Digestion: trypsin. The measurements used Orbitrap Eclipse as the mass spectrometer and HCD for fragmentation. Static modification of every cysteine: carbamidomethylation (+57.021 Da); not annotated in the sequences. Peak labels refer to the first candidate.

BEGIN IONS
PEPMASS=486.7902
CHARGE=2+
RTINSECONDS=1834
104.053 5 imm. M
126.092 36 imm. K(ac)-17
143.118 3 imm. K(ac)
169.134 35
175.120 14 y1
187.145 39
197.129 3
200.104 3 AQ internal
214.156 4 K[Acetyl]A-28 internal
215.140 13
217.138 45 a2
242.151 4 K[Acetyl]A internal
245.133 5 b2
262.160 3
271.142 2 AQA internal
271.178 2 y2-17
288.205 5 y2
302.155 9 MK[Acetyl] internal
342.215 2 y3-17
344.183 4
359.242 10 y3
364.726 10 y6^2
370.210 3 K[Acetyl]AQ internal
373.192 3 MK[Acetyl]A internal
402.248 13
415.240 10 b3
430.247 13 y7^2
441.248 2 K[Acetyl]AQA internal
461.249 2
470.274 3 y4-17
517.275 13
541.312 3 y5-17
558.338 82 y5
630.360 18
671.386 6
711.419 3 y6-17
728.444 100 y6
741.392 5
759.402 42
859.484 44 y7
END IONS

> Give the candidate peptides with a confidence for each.
IMK[Acetyl]AQALR
Probability correct: 99%

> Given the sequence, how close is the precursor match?
Expected m/z 486.7866; deviation +7.4 ppm.

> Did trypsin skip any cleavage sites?
No site was missed.